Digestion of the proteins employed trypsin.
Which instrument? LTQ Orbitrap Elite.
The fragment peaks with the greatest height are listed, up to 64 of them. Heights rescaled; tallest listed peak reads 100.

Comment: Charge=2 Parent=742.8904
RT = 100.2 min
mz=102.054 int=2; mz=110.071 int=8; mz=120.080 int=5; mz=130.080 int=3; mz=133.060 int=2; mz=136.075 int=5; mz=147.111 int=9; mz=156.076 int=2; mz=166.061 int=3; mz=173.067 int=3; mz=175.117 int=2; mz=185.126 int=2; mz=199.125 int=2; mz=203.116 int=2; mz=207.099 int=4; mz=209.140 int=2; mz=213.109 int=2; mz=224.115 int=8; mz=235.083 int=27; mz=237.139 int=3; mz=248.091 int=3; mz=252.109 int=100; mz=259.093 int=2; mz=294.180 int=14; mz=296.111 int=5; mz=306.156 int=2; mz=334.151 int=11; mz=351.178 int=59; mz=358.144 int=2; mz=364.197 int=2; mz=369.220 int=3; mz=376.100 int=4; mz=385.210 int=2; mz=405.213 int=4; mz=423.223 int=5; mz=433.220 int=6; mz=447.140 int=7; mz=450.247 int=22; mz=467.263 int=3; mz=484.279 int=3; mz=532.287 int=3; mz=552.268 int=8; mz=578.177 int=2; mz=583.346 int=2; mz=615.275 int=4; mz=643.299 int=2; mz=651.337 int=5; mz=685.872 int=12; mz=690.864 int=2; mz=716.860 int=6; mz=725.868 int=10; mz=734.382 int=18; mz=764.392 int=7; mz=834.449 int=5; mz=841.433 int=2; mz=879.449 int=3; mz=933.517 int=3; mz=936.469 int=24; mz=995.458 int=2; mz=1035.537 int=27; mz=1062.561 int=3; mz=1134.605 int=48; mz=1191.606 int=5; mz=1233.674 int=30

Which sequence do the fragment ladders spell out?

With m/z 742.8904 and charge 2+, the precursor has a neutral mass of 1483.766 Da.

y ladder, read from the C-terminal end, beginning with water plus a proton (19.018):
y1 147.111: +128.093 = K
y2 294.180: +147.069 = F
y3 423.223: +129.043 = E
y4 552.268: +129.045 = E
y5 651.337: +99.069 = V
y7 879.449: +228.112 = a gap that may be D + L/I, or E + V, or M + P (this step gives no order)
y8 936.469: +57.020 = G
y9 1035.537: +99.068 = V
y10 1134.605: +99.068 = V
y11 1233.674: +99.069 = V
Gap between the last y ion and the whole peptide (MH+): 251.10 = a gap that may be H + N (this step gives no order)

The b series is read from the N-terminus and starts from a proton (1.007):
b2 252.109: +251.102 = a gap that may be H + N (this step gives no order)
b3 351.178: +99.069 = V
b4 450.247: +99.069 = V
b 834.449: +384.202 = a gap, not read here
b 933.517: +99.068 = V
b 1062.561: +129.044 = E
b 1191.606: +129.045 = E
Difference between MH+ less water and the last b ion: 275.16 = a gap that may be F + K (this step gives no order)

These singly charged ions give only part of the sequence: <251.102>VVVG<228.112>VEEFK.

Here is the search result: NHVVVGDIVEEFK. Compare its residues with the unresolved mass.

The gap of 251.102 is NH, calculated 251.102.
The gap of 228.112 is DI, calculated 228.111.
Calculated mass 1483.767 Da; observed 1483.766 Da.

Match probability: 99%
Fragment assignments:
- y(1), 147.111
- y(2), 294.180
- y(3), 423.223
- y(4), 552.268
- y(5), 651.337
- y(7), 879.449
- y(8), 936.469
- y(9), 1035.537
- y(10), 1134.605
- y(11), 1233.674
- y(12)++, 685.872
- b(2), 252.109
- b(3), 351.178
- b(4), 450.247
- b(8), 834.449
- b(9), 933.517
- b(9)++, 467.263
- b(10), 1062.561
- b(11), 1191.606
- y(3)-H2O, 405.213
- b(2)-NH3, 235.083
- b(3)-NH3, 334.151
- b(4)-NH3, 433.220
- b(5)-NH3, 532.287
- a(2), 224.115
- parent-NH3++, 734.382
- int EE, 259.093
- int VGDI, 385.210
- Imm-E, 102.054
- Imm-H, 110.071
- Imm-F, 120.080